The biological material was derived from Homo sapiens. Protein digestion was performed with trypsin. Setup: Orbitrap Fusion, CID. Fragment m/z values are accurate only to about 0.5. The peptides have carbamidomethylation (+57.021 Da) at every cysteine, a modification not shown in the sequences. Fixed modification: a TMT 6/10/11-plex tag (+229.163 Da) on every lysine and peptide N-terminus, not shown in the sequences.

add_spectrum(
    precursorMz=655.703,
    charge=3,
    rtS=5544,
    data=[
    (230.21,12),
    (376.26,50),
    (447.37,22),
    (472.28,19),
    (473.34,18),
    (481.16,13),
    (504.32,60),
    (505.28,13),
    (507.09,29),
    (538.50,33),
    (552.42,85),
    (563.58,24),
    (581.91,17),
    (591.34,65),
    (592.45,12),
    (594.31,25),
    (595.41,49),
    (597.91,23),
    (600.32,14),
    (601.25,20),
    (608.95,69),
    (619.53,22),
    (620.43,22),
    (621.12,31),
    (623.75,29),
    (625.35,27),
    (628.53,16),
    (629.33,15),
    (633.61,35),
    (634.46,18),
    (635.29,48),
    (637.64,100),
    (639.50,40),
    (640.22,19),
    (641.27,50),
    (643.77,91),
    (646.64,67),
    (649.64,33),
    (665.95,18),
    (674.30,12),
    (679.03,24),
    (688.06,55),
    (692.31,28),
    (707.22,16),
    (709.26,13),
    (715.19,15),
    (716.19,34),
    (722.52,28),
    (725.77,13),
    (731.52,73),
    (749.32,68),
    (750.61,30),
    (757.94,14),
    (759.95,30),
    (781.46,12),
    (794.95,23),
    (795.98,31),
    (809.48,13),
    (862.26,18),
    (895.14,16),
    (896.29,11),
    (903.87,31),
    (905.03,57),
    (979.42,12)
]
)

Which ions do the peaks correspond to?
* 376.26 = y1+ +K
* 447.37 = y2+ +A
* 504.32 = y3+ +G
* 591.34 = y4+ +S
* 692.31 = y5+ +T
* 749.32 = y6+ +G
* 621.12 = y10++
* 472.28 = b6++
* 552.42 = b7++ +C
* 608.95 = b8++ +L
* 637.64 = b9++ +G
* 688.06 = b10++ +T
* 731.52 = b11++ +S
* 759.95 = b12++ +G
* 674.30 = y5-H2O+
* 594.31 = b3-H2O+
* 628.53 = b9-H2O++
* 679.03 = b10-H2O++
* 722.52 = b11-H2O++
* 649.64 = precursor-H2O+++
* 505.28 = y3+ 13C
* 592.45 = y4+ 13C

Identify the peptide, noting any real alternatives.
REPLAFCLGTSGAK
Estimated confidence: 99%
Next best: none

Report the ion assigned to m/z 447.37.
m/z 447.37 is due to y2+, that is, the last 2 residues (AK), charge 1+.

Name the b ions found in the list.
b6, b7, b8, b9, b10, b11 and b12.